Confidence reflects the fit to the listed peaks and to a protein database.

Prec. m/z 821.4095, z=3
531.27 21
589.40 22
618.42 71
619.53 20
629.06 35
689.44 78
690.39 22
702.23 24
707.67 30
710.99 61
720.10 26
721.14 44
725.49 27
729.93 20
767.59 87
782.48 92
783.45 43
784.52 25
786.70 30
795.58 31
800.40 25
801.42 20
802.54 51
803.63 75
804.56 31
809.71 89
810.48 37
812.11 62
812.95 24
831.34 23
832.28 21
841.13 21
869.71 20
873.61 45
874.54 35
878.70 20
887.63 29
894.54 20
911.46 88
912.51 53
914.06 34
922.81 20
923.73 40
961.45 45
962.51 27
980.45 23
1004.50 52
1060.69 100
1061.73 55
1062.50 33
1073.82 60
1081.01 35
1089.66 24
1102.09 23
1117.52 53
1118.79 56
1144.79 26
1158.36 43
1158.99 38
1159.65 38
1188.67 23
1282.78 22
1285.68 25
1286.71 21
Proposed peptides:
#1 QTLPEADKEFN[+0.9840]AIMALASEVQR [50%]
#2 Q[+0.9840]TLPEADKEFNAIMALASEVQR [30%]
Same sequence; the site is what is uncertain.
Measured neutral mass: 2461.207 Da
Peak annotations, assuming the first: y4 at 531.27 | y5 at 618.42 | y6 at 689.44 | y7 at 802.54 | y8 at 873.61 | y9 at 1004.50 | y11 at 1188.67 | y19 2+ at 1060.69 | y19 3+ at 707.67 | b10 at 1159.65 | b13 2+ at 729.93 | b14 2+ at 795.58 | b15 2+ at 831.34 | b16 2+ at 887.63 | b20 2+ at 1081.01 | b21 2+ at 1144.79 | b16-H2O 2+ at 878.70 | y20 2+ or y10 at 1117.52 | y5 isotope at 619.53 | y6 isotope at 690.39

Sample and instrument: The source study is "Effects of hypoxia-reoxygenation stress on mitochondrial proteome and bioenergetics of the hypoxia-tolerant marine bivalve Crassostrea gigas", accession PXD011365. The sample material stems from Magallana gigas. Recorded for this sample: material: gill mitochondria; extract: phosphoprotein-enriched mitochondrial proteins. The digestion used trypsin. Fragment masses are of low resolution, good to about 0.5 m/z.